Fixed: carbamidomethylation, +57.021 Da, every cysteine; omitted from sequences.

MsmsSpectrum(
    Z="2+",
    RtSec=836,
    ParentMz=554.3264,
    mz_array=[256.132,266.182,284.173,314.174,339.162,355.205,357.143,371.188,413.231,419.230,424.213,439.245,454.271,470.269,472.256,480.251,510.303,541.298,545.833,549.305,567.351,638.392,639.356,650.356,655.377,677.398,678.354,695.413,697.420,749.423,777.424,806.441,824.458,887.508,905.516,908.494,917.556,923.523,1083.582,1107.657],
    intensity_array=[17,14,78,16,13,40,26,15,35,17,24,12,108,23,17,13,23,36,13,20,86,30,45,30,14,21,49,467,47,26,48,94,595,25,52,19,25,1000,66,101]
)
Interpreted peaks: b(3)-H2O 266.182 | y(2) 284.173 | y(3) 355.205 | internal-EGAI 371.188 | b(4) 413.231 | y(4) 454.271 | b(5) 470.269 | y(10)-NH3^2 510.303 | b(6) 541.298 | y(5) 567.351 | y(6) 638.392 | y(7) 695.413 | y(8)-H2O 806.441 | y(8) 824.458 | y(9)-H2O 905.516 | y(9) 923.523
Plausible peptides: {"AIVEGAIVAHK": "99%"}
Precursor error: -5.9 ppm; Explained intensity: 79%; Cleavages seen: 8 of 10; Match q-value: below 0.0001; From protein: Myosin class II heavy chain (PDIGIT_LOCUS928, A0A9W4U591); Position in protein: 1551-1561; Taxon: Periconia digitata; Neutral mass: 1106.638 Da; Order not fixed by the main ion series: A1-I2, H10-K11

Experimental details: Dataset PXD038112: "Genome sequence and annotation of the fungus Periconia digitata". The sample analysed here came from Periconia digitata. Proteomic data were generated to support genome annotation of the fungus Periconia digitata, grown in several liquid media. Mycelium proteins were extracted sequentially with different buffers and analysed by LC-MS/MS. The sample: strain: Y3 (CNCM I-4278); material: mycelium. Proteolysis was carried out with trypsin. The experiment used timsTOF Pro as its mass spectrometer.